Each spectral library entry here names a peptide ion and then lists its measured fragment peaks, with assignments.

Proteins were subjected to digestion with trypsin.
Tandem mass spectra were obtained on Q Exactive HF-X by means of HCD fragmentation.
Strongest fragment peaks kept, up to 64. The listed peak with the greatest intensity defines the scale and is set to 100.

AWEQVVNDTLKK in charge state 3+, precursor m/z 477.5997
102.057	12	imm E
120.083	14	?
129.068	23	?
129.104	45	y1-H2O
130.067	17	?
130.088	13	y1-NH3
132.083	53	?
147.079	12	?
147.115	28	y1
159.094	32	imm W
170.063	15	?
171.152	9	?
178.056	9	?
183.116	7	?
185.131	6	?
185.168	29	?
187.089	100	?
200.142	11	int(QV-CO)
210.028	35	?
212.105	8	?
213.163	13	?
228.138	8	int(QV)
230.080	7	int(ND)
230.132	94	a2
235.111	27	?
240.101	49	?
241.081	7	?
242.190	8	int(LK)
258.127	64	b2
263.105	7	?
275.211	24	y2
294.186	6	?
311.176	16	?
313.119	8	int(NDT-H2O)
316.134	9	int(WE)
331.130	8	int(NDT)
339.171	38	int(EQV-H2O)
357.181	12	int(EQV)
359.713	7	y6++
387.173	9	b3
388.298	10	y3
409.248	13	y7++
426.204	7	?
444.200	10	?
448.245	13	?
458.782	9	y8++
489.346	20	y4
513.808	22	y9-H2O++
514.303	28	y9-NH3++
515.226	11	?
561.330	8	?
569.818	12	?
578.330	43	y10-H2O++
587.354	58	y5-NH3
587.837	9	?
604.375	21	y5
614.298	10	b5
680.378	7	y11++
692.375	15	?
701.392	12	y6-NH3
718.420	78	y6
800.467	6	y7-NH3
817.489	61	y7
916.560	37	y8
ID confidence: 0.99